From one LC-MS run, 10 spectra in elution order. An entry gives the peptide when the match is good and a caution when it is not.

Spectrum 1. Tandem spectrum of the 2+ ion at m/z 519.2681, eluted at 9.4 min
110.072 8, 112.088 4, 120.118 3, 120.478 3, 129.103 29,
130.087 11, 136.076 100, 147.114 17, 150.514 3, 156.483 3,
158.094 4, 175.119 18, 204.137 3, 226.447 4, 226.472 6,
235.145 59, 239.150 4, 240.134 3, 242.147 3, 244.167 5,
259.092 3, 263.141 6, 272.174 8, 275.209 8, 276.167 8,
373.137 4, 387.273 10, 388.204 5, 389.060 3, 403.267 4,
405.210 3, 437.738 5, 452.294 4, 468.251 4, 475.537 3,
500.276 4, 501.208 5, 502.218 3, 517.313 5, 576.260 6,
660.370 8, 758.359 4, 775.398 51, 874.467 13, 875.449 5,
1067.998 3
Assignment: YVDEQQKK - 0.90
Modified residues: none
Calculated monoisotopic mass: 1036.5189 Da
Explained intensity: 69%
Assigned peaks:
110.072 8 n/a, 112.088 4 n/a, 120.118 3 n/a, 120.478 3 n/a, 129.103 29 y1-H2O,
130.087 11 y1-NH3, 136.076 100 imm Y, 147.114 17 y1, 150.514 3 n/a, 156.483 3 n/a,
158.094 4 n/a, 175.119 18 n/a, 204.137 3 n/a, 226.447 4 n/a, 226.472 6 n/a,
235.145 59 a2, 239.150 4 n/a, 240.134 3 n/a, 242.147 3 n/a, 244.167 5 n/a,
259.092 3 n/a, 263.141 6 b2, 272.174 8 n/a, 275.209 8 y2, 276.167 8 n/a,
373.137 4 int DEQ, 387.273 10 n/a, 388.204 5 y6 2+, 389.060 3 n/a, 403.267 4 y3,
405.210 3 n/a, 437.738 5 y7 2+, 452.294 4 n/a, 468.251 4 n/a, 475.537 3 n/a,
500.276 4 n/a, 501.208 5 n/a, 502.218 3 n/a, 517.313 5 n/a, 576.260 6 n/a,
660.370 8 y5, 758.359 4 y6-NH3, 775.398 51 y6, 874.467 13 y7, 875.449 5 n/a,
1067.998 3 n/a

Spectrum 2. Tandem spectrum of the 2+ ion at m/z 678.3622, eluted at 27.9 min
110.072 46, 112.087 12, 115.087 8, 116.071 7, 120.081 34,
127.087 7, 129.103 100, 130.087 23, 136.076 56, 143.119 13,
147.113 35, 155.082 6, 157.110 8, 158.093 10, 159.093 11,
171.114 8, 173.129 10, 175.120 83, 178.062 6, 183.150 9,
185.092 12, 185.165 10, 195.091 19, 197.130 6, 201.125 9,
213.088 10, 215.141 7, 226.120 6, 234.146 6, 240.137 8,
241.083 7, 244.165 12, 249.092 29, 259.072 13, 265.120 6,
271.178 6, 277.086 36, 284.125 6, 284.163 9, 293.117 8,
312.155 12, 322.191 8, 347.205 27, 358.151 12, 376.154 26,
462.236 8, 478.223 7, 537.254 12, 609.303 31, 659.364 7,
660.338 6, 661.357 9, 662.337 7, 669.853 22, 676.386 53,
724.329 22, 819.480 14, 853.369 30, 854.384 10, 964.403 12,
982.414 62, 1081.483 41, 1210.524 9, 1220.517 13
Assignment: RQHDAFEALLR - 0.45 / something unlisted - 0.55
Assigned peaks:
110.072 46 imm H, 112.087 12 imm R-NH3, 115.087 8 n/a, 116.071 7 n/a, 120.081 34 imm F,
127.087 7 n/a, 129.103 100 n/a, 130.087 23 n/a, 136.076 56 n/a, 143.119 13 n/a,
147.113 35 n/a, 155.082 6 n/a, 157.110 8 y1-H2O, 158.093 10 y1-NH3, 159.093 11 n/a,
171.114 8 n/a, 173.129 10 n/a, 175.120 83 y1, 178.062 6 n/a, 183.150 9 n/a,
185.092 12 n/a, 185.165 10 n/a, 195.091 19 n/a, 197.130 6 n/a, 201.125 9 n/a,
213.088 10 n/a, 215.141 7 n/a, 226.120 6 n/a, 234.146 6 n/a, 240.137 8 n/a,
241.083 7 n/a, 244.165 12 n/a, 249.092 29 n/a, 259.072 13 n/a, 265.120 6 n/a,
271.178 6 y2-NH3, 277.086 36 n/a, 284.125 6 n/a, 284.163 9 n/a, 293.117 8 n/a,
312.155 12 n/a, 322.191 8 n/a, 347.205 27 n/a, 358.151 12 n/a, 376.154 26 n/a,
462.236 8 n/a, 478.223 7 b8 2+, 537.254 12 b4, 609.303 31 n/a, 659.364 7 n/a,
660.338 6 n/a, 661.357 9 n/a, 662.337 7 n/a, 669.853 22 prec-NH3 2+, 676.386 53 n/a,
724.329 22 n/a, 819.480 14 y7, 853.369 30 n/a, 854.384 10 n/a, 964.403 12 n/a,
982.414 62 n/a, 1081.483 41 n/a, 1210.524 9 n/a, 1220.517 13 n/a

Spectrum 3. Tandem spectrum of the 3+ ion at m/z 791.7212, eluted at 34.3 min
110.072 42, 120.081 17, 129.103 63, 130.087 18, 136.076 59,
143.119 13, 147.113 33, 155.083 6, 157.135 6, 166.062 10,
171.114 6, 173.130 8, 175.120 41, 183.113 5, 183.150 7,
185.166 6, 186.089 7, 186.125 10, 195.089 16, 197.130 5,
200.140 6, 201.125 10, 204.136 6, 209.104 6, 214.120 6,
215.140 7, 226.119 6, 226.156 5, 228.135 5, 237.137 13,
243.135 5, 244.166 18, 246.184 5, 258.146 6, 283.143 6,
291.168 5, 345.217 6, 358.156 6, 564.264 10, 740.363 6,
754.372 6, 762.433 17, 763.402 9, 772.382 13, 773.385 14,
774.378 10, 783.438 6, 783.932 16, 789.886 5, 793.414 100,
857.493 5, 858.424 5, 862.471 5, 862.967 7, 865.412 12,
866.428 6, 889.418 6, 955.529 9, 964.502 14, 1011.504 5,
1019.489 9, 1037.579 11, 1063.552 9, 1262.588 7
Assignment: NTVHPSTQVVYQDNPDANFVK - 0.75 / something unlisted - 0.25
Assigned peaks:
110.072 42 imm H, 120.081 17 imm F, 129.103 63 y1-H2O, 130.087 18 y1-NH3, 136.076 59 imm Y,
143.119 13 n/a, 147.113 33 y1, 155.083 6 n/a, 157.135 6 n/a, 166.062 10 n/a,
171.114 6 n/a, 173.130 8 n/a, 175.120 41 n/a, 183.113 5 n/a, 183.150 7 n/a,
185.166 6 n/a, 186.089 7 n/a, 186.125 10 n/a, 195.089 16 n/a, 197.130 5 y3 2+,
200.140 6 n/a, 201.125 10 n/a, 204.136 6 n/a, 209.104 6 n/a, 214.120 6 n/a,
215.140 7 n/a, 226.119 6 n/a, 226.156 5 n/a, 228.135 5 n/a, 237.137 13 n/a,
243.135 5 n/a, 244.166 18 n/a, 246.184 5 y2, 258.146 6 n/a, 283.143 6 n/a,
291.168 5 n/a, 345.217 6 n/a, 358.156 6 n/a, 564.264 10 n/a, 740.363 6 n/a,
754.372 6 n/a, 762.433 17 n/a, 763.402 9 n/a, 772.382 13 n/a, 773.385 14 y7-NH3,
774.378 10 n/a, 783.438 6 n/a, 783.932 16 n/a, 789.886 5 n/a, 793.414 100 n/a,
857.493 5 n/a, 858.424 5 n/a, 862.471 5 n/a, 862.967 7 n/a, 865.412 12 b8,
866.428 6 n/a, 889.418 6 b16-H2O 2+, 955.529 9 n/a, 964.502 14 b9, 1011.504 5 n/a,
1019.489 9 y9, 1037.579 11 n/a, 1063.552 9 b10, 1262.588 7 n/a

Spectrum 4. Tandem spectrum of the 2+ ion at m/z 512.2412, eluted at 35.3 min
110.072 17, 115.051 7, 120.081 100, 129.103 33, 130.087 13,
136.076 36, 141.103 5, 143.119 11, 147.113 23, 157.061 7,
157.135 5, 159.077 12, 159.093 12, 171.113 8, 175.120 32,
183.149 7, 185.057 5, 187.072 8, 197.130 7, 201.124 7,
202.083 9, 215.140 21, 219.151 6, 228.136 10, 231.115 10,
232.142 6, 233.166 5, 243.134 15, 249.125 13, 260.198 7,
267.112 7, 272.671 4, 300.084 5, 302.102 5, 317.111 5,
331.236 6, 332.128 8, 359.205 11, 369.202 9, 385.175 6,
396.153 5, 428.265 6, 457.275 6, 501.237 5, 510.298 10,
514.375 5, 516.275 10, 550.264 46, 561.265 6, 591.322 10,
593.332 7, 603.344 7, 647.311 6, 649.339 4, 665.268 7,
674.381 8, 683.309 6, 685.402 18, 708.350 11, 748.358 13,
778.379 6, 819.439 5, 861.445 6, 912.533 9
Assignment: no confident match

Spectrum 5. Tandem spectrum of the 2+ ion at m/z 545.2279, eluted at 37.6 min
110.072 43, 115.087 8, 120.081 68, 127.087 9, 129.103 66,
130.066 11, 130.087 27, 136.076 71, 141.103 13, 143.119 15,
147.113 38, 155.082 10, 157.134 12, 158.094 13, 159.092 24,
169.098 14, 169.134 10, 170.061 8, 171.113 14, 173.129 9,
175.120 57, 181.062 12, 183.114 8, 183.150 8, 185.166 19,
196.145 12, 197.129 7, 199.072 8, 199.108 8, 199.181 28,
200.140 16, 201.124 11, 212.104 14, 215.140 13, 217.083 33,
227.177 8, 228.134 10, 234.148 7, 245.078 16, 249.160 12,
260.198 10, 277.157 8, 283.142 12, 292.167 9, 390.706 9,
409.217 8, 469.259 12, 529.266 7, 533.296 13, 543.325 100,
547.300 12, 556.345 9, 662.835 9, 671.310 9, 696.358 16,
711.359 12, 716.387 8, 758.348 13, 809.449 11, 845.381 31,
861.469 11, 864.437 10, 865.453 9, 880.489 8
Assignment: DESSSDFFR - 0.75 / something unlisted - 0.25
Assigned peaks:
110.072 43 n/a, 115.087 8 n/a, 120.081 68 imm F, 127.087 9 n/a, 129.103 66 n/a,
130.066 11 n/a, 130.087 27 n/a, 136.076 71 n/a, 141.103 13 n/a, 143.119 15 n/a,
147.113 38 n/a, 155.082 10 n/a, 157.134 12 n/a, 158.094 13 y1-NH3, 159.092 24 n/a,
169.098 14 n/a, 169.134 10 n/a, 170.061 8 n/a, 171.113 14 n/a, 173.129 9 n/a,
175.120 57 y1, 181.062 12 n/a, 183.114 8 n/a, 183.150 8 n/a, 185.166 19 n/a,
196.145 12 n/a, 197.129 7 n/a, 199.072 8 n/a, 199.108 8 n/a, 199.181 28 n/a,
200.140 16 n/a, 201.124 11 n/a, 212.104 14 n/a, 215.140 13 n/a, 217.083 33 a2,
227.177 8 n/a, 228.134 10 n/a, 234.148 7 n/a, 245.078 16 b2, 249.160 12 n/a,
260.198 10 n/a, 277.157 8 n/a, 283.142 12 n/a, 292.167 9 n/a, 390.706 9 n/a,
409.217 8 n/a, 469.259 12 y3, 529.266 7 n/a, 533.296 13 n/a, 543.325 100 n/a,
547.300 12 n/a, 556.345 9 n/a, 662.835 9 n/a, 671.310 9 y5, 696.358 16 n/a,
711.359 12 n/a, 716.387 8 n/a, 758.348 13 y6, 809.449 11 n/a, 845.381 31 y7,
861.469 11 n/a, 864.437 10 n/a, 865.453 9 n/a, 880.489 8 n/a

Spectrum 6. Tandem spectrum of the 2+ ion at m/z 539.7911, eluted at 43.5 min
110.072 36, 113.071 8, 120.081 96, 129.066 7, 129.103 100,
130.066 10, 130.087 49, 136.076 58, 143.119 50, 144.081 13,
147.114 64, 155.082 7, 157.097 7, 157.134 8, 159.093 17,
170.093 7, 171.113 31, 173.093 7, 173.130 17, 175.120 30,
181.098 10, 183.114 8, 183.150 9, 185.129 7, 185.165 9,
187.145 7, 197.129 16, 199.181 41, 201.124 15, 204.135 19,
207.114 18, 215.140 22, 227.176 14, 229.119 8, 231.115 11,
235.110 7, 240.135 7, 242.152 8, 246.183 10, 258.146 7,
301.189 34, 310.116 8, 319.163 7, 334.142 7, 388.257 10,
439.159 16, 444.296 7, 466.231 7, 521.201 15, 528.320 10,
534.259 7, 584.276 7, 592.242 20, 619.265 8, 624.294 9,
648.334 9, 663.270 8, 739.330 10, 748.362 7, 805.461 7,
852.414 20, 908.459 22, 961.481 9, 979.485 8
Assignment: IIIDSAFDGK - 0.95
Modified residues: none
Calculated monoisotopic mass: 1077.5706 Da
Explained intensity: 38%
Assigned peaks:
110.072 36 n/a, 113.071 8 n/a, 120.081 96 imm F, 129.066 7 n/a, 129.103 100 y1-H2O,
130.066 10 n/a, 130.087 49 y1-NH3, 136.076 58 n/a, 143.119 50 n/a, 144.081 13 n/a,
147.114 64 y1, 155.082 7 n/a, 157.097 7 n/a, 157.134 8 n/a, 159.093 17 n/a,
170.093 7 n/a, 171.113 31 n/a, 173.093 7 n/a, 173.130 17 n/a, 175.120 30 n/a,
181.098 10 n/a, 183.114 8 n/a, 183.150 9 n/a, 185.129 7 n/a, 185.165 9 n/a,
187.145 7 n/a, 197.129 16 n/a, 199.181 41 a2, 201.124 15 n/a, 204.135 19 y2,
207.114 18 n/a, 215.140 22 n/a, 227.176 14 b2, 229.119 8 n/a, 231.115 11 n/a,
235.110 7 n/a, 240.135 7 n/a, 242.152 8 n/a, 246.183 10 n/a, 258.146 7 n/a,
301.189 34 n/a, 310.116 8 n/a, 319.163 7 y3, 334.142 7 int AFD, 388.257 10 n/a,
439.159 16 n/a, 444.296 7 n/a, 466.231 7 y4, 521.201 15 n/a, 528.320 10 n/a,
534.259 7 n/a, 584.276 7 n/a, 592.242 20 n/a, 619.265 8 n/a, 624.294 9 n/a,
648.334 9 n/a, 663.270 8 n/a, 739.330 10 y7, 748.362 7 n/a, 805.461 7 n/a,
852.414 20 y8, 908.459 22 n/a, 961.481 9 n/a, 979.485 8 n/a

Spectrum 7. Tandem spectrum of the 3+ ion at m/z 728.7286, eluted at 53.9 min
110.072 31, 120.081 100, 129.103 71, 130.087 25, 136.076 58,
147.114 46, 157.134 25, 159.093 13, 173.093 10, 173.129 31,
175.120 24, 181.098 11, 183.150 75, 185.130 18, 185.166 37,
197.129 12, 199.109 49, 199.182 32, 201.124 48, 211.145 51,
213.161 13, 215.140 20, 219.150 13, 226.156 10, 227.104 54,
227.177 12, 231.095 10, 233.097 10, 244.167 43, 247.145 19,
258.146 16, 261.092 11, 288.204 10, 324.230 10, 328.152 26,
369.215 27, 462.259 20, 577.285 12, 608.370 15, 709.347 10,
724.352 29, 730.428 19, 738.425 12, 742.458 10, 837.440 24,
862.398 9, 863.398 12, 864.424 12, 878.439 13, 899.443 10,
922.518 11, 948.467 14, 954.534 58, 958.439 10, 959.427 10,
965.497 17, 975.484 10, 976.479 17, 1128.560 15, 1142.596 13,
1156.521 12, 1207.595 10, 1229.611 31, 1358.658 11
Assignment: VIPIITEEFGYTNVHQVPK - 0.90
Modified residues: none
Calculated monoisotopic mass: 2183.1627 Da
Explained intensity: 31%
Assigned peaks:
110.072 31 imm H, 120.081 100 imm F, 129.103 71 y1-H2O, 130.087 25 y1-NH3, 136.076 58 imm Y,
147.114 46 y1, 157.134 25 n/a, 159.093 13 n/a, 173.093 10 n/a, 173.129 31 n/a,
175.120 24 n/a, 181.098 11 n/a, 183.150 75 n/a, 185.130 18 n/a, 185.166 37 a2,
197.129 12 n/a, 199.109 49 n/a, 199.182 32 n/a, 201.124 48 n/a, 211.145 51 n/a,
213.161 13 b2, 215.140 20 n/a, 219.150 13 n/a, 226.156 10 y2-H2O, 227.104 54 n/a,
227.177 12 n/a, 231.095 10 n/a, 233.097 10 n/a, 244.167 43 y2, 247.145 19 n/a,
258.146 16 n/a, 261.092 11 n/a, 288.204 10 n/a, 324.230 10 int IPI, 328.152 26 n/a,
369.215 27 n/a, 462.259 20 n/a, 577.285 12 n/a, 608.370 15 n/a, 709.347 10 n/a,
724.352 29 n/a, 730.428 19 n/a, 738.425 12 n/a, 742.458 10 n/a, 837.440 24 n/a,
862.398 9 n/a, 863.398 12 n/a, 864.424 12 n/a, 878.439 13 n/a, 899.443 10 n/a,
922.518 11 y8, 948.467 14 n/a, 954.534 58 n/a, 958.439 10 n/a, 959.427 10 n/a,
965.497 17 n/a, 975.484 10 n/a, 976.479 17 n/a, 1128.560 15 n/a, 1142.596 13 y10,
1156.521 12 n/a, 1207.595 10 n/a, 1229.611 31 n/a, 1358.658 11 n/a

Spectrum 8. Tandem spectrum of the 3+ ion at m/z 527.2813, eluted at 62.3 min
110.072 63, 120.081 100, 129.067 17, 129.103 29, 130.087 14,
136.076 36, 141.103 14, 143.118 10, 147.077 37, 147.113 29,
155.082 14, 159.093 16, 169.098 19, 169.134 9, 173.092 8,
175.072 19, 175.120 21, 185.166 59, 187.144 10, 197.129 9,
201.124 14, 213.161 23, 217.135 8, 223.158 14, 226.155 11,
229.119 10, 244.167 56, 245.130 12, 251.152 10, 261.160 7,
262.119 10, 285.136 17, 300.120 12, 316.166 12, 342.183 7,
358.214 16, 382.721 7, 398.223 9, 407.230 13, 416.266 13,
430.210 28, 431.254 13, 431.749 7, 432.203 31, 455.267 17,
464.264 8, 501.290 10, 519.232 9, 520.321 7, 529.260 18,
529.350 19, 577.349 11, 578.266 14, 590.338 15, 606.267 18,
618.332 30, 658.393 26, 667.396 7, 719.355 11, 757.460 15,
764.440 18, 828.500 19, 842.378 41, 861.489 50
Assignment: no confident match

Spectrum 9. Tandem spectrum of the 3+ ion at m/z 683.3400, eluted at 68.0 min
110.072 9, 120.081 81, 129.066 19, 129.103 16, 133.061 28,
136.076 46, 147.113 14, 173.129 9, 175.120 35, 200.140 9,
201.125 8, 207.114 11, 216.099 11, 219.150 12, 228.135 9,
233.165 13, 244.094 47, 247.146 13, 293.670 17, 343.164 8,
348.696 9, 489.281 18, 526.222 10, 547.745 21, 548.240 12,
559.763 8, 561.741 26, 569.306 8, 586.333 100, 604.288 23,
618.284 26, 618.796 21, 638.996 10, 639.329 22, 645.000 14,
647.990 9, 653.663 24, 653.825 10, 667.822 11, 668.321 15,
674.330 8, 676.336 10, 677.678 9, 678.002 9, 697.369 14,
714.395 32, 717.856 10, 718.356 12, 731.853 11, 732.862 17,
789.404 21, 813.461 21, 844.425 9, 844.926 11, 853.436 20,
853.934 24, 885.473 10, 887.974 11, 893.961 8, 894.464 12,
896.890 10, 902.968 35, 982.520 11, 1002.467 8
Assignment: VESNMLTEM(ox)ALGGIPDINK - 0.35 / VESNM(ox)LTEMALGGIPDINK - 0.05 / something unlisted - 0.60
Assigned peaks (first sequence):
110.072 9 n/a, 120.081 81 n/a, 129.066 19 n/a, 129.103 16 y1-H2O, 133.061 28 n/a,
136.076 46 n/a, 147.113 14 y1, 173.129 9 n/a, 175.120 35 n/a, 200.140 9 n/a,
201.125 8 a2, 207.114 11 n/a, 216.099 11 n/a, 219.150 12 n/a, 228.135 9 n/a,
233.165 13 n/a, 244.094 47 n/a, 247.146 13 n/a, 293.670 17 n/a, 343.164 8 n/a,
348.696 9 n/a, 489.281 18 n/a, 526.222 10 n/a, 547.745 21 n/a, 548.240 12 n/a,
559.763 8 n/a, 561.741 26 n/a, 569.306 8 n/a, 586.333 100 n/a, 604.288 23 n/a,
618.284 26 n/a, 618.796 21 n/a, 638.996 10 n/a, 639.329 22 n/a, 645.000 14 n/a,
647.990 9 n/a, 653.663 24 n/a, 653.825 10 n/a, 667.822 11 n/a, 668.321 15 n/a,
674.330 8 b6, 676.336 10 n/a, 677.678 9 n/a, 678.002 9 n/a, 697.369 14 n/a,
714.395 32 n/a, 717.856 10 n/a, 718.356 12 n/a, 731.853 11 n/a, 732.862 17 n/a,
789.404 21 n/a, 813.461 21 y8, 844.425 9 n/a, 844.926 11 n/a, 853.436 20 n/a,
853.934 24 n/a, 885.473 10 n/a, 887.974 11 n/a, 893.961 8 n/a, 894.464 12 n/a,
896.890 10 n/a, 902.968 35 n/a, 982.520 11 n/a, 1002.467 8 n/a

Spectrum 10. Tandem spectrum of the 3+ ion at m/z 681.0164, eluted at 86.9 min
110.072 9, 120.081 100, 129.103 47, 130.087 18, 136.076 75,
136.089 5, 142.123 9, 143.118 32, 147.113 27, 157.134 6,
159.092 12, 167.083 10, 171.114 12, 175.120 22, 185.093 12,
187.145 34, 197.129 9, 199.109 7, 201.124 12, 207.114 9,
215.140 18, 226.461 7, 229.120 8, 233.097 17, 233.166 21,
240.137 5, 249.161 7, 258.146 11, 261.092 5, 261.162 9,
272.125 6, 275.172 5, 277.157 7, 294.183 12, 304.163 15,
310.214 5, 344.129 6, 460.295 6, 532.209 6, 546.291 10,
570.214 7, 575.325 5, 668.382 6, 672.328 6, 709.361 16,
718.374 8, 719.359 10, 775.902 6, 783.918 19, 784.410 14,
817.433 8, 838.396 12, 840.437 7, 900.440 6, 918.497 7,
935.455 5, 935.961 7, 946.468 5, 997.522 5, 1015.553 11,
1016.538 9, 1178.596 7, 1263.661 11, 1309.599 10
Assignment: unassigned

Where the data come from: The protease used was trypsin. Fragmentation method: HCD.